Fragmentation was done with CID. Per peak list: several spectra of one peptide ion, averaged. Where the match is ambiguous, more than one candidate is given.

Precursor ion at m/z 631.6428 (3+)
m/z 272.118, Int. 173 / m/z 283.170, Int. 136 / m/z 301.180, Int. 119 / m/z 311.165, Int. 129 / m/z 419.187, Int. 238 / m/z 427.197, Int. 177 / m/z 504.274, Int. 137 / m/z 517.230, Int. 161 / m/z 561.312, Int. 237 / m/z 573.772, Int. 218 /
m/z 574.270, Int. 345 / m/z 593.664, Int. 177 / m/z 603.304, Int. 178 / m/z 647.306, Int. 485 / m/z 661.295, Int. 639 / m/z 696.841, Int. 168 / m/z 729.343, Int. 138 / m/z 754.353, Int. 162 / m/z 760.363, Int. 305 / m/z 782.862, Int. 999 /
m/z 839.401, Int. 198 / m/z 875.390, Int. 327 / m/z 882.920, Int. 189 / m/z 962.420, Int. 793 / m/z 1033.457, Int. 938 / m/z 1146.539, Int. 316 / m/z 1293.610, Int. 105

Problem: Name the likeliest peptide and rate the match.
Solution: GASIGDVFLASDVSFHDR, probability 0.99

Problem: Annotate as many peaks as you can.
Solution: int. GDV = 272.118, b4-H2O+ = 311.165, int. GDVF = 419.187, y3+ = 427.197, y9++ = 517.230, y10++ = 573.772, y4+ = 574.270, y11++ = 647.306, y5+ = 661.295, y12++ = 696.841, b8-H2O+ = 729.343, y13++ = 754.353, y6+ = 760.363, y14++ = 782.862, y15++ = 839.401, y7+ = 875.390, y16++ = 882.920, y8+ = 962.420, y9+ = 1033.457, y10+ = 1146.539, y11+ = 1293.610

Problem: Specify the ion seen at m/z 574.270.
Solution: The ion y4+ accounts for m/z 574.270: the last 4 residues (FHDR), charge 1+.